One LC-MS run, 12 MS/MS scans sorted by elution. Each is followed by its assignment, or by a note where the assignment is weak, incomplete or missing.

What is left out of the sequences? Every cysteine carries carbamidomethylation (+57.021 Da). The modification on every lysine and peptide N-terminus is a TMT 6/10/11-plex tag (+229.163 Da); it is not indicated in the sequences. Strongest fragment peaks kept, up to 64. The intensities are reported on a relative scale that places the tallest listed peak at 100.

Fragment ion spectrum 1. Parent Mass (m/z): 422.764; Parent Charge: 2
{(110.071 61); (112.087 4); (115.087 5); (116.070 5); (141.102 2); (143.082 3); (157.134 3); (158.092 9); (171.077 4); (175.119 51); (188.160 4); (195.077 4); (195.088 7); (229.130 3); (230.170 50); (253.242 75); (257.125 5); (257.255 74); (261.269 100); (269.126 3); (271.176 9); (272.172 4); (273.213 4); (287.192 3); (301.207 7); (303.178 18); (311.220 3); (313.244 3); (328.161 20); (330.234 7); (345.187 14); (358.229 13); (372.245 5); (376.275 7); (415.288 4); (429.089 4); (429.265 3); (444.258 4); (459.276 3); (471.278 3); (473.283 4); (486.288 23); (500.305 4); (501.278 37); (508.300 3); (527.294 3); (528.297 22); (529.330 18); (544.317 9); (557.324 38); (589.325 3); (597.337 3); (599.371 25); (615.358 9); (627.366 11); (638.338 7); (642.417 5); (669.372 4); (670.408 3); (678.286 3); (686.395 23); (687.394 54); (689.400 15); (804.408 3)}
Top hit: AAGGAIR
Posterior probability: 80%
Other candidates: other (20%)
Fragment assignments: [(175.119, "y1+"), (230.170, "tag ion"), (557.324, "b5+"), (486.288, "b4+"), (529.330, "a5+"), (271.176, "y2-NH3+"), (544.317, "y6+"), (158.092, "y1-NH3+"), (301.207, "b1+"), (372.245, "b2+"), (642.417, "a6+"), (273.213, "a1+"), (112.087, "Imm-R-NH3"), (473.283, "y5+"), (670.408, "b6+"), (429.265, "b3+"), (527.294, "y6-NH3+")]

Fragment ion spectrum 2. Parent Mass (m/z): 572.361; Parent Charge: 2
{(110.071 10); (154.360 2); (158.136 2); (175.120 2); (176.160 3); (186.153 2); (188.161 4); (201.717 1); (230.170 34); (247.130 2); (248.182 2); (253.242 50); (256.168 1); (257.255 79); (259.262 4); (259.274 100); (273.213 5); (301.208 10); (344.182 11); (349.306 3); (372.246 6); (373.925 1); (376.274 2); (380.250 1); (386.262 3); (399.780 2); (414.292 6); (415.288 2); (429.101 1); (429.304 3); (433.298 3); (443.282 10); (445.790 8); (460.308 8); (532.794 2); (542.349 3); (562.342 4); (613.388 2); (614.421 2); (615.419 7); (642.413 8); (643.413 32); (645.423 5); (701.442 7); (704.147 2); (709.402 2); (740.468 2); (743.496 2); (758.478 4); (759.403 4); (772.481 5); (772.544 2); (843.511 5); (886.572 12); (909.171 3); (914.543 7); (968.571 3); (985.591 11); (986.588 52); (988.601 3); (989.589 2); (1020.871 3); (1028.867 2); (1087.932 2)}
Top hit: no confident match

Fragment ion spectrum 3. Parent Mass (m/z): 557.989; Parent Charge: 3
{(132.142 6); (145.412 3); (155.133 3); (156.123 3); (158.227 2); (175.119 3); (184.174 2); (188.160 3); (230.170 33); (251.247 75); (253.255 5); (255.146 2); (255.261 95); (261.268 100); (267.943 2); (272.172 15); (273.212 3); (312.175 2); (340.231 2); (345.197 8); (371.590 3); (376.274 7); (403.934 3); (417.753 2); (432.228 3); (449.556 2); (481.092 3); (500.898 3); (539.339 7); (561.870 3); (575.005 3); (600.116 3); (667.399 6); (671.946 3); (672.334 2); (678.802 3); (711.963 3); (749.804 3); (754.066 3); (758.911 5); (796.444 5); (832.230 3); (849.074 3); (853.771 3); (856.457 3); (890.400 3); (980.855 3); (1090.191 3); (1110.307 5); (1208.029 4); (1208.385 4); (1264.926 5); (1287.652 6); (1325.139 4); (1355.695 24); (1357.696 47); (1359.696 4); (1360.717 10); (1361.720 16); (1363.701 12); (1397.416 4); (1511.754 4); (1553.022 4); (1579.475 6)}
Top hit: DSSKEQYK
Posterior probability: 90%
Fragment assignments: [(230.170, "tag ion"), (345.197, "b1+"), (539.339, "y2+"), (376.274, "y1+"), (667.399, "y3+"), (796.444, "y4+"), (432.228, "b2+")]

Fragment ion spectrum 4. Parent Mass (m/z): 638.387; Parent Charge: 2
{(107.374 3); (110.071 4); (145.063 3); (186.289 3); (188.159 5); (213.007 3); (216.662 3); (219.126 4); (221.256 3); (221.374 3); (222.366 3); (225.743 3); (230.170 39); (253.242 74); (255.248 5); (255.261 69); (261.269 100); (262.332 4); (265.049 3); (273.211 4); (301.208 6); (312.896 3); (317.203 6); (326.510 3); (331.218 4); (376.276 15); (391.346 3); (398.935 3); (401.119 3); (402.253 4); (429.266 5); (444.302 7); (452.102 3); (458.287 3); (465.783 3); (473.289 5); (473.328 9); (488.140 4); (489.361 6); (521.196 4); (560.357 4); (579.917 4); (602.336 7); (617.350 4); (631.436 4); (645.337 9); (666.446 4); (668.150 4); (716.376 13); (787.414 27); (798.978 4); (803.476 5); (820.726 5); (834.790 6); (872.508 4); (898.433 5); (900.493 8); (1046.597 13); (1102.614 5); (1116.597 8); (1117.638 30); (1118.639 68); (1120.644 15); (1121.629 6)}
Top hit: AQSEAAIK
Posterior probability: 70%
Other candidates: other (30%)
Fragment assignments: [(230.170, "tag ion"), (787.414, "b6+"), (376.276, "y1+"), (716.376, "b5+"), (645.337, "b4+"), (900.493, "b7+"), (301.208, "b1+"), (489.361, "y2+"), (429.266, "b2+"), (631.436, "y4+"), (872.508, "a7+"), (617.350, "a4+"), (273.211, "a1+")]

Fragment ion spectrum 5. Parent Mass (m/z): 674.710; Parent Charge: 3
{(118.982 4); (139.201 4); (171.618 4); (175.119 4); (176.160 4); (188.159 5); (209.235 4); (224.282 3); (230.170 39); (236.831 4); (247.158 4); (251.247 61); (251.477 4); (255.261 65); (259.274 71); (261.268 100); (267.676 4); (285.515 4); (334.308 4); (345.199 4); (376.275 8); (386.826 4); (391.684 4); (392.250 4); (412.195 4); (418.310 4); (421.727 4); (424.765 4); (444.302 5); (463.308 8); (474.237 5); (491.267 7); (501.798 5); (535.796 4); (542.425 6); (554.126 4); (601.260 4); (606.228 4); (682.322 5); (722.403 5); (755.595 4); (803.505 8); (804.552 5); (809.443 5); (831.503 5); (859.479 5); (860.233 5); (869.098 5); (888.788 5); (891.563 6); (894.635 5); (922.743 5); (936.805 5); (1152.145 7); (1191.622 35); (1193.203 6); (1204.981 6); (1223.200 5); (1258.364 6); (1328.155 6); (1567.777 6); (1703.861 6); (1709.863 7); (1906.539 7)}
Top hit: DEKPPSTSMQSK
Posterior probability: 90%
Fragment assignments: [(230.170, "tag ion"), (1191.622, "y9+"), (376.275, "y1+"), (803.505, "a3+"), (463.308, "y2+"), (831.503, "b3+"), (474.237, "b2+"), (722.403, "y4+"), (809.443, "y5+"), (345.199, "b1+")]

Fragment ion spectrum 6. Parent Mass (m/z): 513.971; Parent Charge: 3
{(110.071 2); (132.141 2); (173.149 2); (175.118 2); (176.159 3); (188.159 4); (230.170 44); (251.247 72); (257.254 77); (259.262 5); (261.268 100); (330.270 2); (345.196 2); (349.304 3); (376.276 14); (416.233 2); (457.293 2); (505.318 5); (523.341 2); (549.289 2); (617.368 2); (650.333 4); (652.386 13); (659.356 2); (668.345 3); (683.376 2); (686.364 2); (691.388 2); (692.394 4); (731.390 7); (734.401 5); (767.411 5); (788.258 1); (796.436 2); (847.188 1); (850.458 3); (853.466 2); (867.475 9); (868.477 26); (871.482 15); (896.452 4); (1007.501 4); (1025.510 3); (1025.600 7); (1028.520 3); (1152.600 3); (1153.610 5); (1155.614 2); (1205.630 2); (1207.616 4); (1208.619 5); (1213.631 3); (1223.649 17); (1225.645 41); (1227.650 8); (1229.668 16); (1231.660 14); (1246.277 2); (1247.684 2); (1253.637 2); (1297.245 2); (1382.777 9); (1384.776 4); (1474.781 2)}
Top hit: GKEDFEK
Posterior probability: 90%
Fragment assignments: [(230.170, "tag ion"), (376.276, "y1+"), (652.386, "y3+"), (767.411, "y4+"), (505.318, "y2+"), (896.452, "y5+")]

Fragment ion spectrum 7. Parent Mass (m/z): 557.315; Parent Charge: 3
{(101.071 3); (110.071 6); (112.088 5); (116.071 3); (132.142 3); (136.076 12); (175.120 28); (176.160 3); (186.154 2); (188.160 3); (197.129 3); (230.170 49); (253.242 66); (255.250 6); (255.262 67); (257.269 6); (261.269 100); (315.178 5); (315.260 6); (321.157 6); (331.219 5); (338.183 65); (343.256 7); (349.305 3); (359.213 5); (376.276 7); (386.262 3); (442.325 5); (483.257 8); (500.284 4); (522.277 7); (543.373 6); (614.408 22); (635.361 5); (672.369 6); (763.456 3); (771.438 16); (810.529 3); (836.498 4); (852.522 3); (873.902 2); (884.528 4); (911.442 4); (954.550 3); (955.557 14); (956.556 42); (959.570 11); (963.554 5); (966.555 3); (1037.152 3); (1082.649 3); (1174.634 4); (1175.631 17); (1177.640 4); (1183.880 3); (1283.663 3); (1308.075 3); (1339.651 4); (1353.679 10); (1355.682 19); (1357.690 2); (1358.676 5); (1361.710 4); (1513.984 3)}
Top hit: EYLKQPDYR
Posterior probability: 55%
Other candidates: other (45%)
Fragment assignments: [(338.183, "y2+"), (230.170, "tag ion"), (175.120, "y1+"), (136.076, "Imm-Y"), (522.277, "b2+"), (321.157, "y2-NH3+"), (112.088, "Imm-R-NH3"), (635.361, "b3+"), (359.213, "b1+"), (331.219, "a1+"), (101.071, "Imm-Q")]

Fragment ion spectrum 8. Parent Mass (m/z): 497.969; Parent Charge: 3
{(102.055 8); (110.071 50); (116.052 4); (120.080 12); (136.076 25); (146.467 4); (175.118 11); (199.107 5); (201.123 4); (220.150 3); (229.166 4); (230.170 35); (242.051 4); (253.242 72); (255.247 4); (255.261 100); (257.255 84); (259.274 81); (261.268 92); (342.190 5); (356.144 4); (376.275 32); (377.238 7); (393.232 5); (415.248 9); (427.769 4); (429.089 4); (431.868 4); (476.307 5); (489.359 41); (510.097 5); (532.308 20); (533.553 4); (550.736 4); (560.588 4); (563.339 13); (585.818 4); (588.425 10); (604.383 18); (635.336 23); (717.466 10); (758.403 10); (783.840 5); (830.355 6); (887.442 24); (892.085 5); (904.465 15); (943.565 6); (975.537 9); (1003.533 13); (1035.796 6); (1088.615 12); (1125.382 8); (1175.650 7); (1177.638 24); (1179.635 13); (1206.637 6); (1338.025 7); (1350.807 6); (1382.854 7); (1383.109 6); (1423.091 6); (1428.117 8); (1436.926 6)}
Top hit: YRPEEVLK
Posterior probability: 95%
Fragment assignments: [(489.359, "y2+"), (230.170, "tag ion"), (376.275, "y1+"), (136.076, "Imm-Y"), (887.442, "b5-NH3+"), (532.308, "b2-NH3+"), (904.465, "b5+"), (1003.533, "b6+"), (588.425, "y3+"), (717.466, "y4+"), (758.403, "b4-NH3+"), (415.248, "y5-NH3++"), (975.537, "a6+"), (102.055, "Imm-E"), (943.565, "y6+"), (393.232, "b1+"), (356.144, "internal-PEE")]

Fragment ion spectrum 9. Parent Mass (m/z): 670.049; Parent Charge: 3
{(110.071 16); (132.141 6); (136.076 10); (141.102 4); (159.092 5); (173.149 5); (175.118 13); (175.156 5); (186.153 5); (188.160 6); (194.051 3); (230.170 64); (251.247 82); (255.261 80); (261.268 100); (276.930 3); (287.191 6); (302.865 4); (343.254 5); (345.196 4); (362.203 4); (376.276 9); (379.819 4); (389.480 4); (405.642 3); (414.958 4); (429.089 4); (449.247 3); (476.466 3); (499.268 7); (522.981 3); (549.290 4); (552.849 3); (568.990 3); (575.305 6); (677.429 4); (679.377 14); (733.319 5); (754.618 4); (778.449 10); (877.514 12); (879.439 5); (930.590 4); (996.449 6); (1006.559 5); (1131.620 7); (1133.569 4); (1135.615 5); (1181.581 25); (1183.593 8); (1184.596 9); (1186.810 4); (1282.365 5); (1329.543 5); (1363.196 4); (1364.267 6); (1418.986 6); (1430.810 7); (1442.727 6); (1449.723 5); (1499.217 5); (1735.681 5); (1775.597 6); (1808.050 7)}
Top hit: DKNWEVVESSK
Posterior probability: 90%
Fragment assignments: [(230.170, "tag ion"), (679.377, "y4+"), (877.514, "y6+"), (778.449, "y5+"), (376.276, "y1+"), (1131.620, "b5+"), (1006.559, "y7+"), (159.092, "Imm-W"), (345.196, "b1+")]

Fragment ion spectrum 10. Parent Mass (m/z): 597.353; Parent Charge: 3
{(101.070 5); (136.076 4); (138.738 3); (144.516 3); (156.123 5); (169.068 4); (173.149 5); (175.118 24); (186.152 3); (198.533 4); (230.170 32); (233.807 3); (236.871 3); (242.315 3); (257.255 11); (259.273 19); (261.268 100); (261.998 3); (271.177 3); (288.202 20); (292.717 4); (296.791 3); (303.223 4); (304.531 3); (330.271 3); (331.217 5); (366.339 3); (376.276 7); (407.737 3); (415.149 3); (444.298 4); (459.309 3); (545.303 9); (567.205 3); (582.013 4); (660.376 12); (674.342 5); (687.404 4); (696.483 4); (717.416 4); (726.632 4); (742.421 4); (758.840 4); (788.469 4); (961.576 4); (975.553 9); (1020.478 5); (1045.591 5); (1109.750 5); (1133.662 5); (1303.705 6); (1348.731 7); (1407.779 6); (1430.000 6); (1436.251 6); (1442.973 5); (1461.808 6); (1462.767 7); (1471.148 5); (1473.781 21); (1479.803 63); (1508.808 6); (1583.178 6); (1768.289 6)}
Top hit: TITDKVEQEIR
Posterior probability: 98%
Fragment assignments: [(230.170, "tag ion"), (175.118, "y1+"), (288.202, "y2+"), (660.376, "b4+"), (545.303, "y4+"), (331.217, "b1+"), (674.342, "y5+"), (101.070, "Imm-Q"), (303.223, "a1+"), (687.404, "b8++"), (444.298, "b2+"), (271.177, "y2-NH3+")]

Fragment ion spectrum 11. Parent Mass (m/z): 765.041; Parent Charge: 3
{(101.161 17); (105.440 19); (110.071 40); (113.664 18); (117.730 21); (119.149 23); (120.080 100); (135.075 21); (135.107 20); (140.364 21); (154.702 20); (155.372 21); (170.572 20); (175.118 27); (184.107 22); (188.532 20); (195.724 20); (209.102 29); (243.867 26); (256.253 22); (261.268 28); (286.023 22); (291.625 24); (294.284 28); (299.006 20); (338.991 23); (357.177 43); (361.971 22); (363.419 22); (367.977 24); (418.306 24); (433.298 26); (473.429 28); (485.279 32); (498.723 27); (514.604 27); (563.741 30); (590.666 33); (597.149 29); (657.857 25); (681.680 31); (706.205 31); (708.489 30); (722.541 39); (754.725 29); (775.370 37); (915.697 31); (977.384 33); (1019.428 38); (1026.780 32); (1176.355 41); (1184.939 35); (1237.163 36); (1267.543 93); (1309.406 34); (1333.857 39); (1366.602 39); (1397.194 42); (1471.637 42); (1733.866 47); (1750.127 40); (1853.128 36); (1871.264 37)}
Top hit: unassigned

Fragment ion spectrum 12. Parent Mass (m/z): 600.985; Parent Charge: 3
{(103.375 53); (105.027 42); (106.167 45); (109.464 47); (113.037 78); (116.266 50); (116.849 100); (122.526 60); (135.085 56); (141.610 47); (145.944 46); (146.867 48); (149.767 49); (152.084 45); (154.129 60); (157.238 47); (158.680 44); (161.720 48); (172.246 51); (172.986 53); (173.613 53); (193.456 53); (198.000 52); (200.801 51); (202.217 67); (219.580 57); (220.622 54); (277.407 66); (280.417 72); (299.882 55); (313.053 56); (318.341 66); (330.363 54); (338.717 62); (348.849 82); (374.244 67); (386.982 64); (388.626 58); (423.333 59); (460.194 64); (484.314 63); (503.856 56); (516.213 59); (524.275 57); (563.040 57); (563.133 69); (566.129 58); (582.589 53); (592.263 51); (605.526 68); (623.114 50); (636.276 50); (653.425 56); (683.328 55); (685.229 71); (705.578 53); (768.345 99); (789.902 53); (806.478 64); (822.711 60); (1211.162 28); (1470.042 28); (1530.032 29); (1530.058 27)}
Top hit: MYEDNLYEILLR
Posterior probability: 40%
Other candidates: other (60%)
Fragment assignments: [(768.345, "b4+"), (806.478, "y6+"), (524.275, "b2+")]

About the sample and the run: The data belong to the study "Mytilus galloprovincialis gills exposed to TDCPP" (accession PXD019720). Sampled organism(s): Mytilus galloprovincialis. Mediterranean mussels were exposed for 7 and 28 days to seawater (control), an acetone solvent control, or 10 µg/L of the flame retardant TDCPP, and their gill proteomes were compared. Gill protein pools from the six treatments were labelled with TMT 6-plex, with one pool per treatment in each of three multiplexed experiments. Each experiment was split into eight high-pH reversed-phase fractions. The sample: run type: fraction series; material: gills; mixed conditions: control, solvent control (acetone) and TDCPP 10 µg/L at 7 and 28 days; extract: high pH reversed-phase peptide fraction; fraction: fraction 4. The digesting enzyme was trypsin. For these measurements the instrument was LTQ Orbitrap Elite.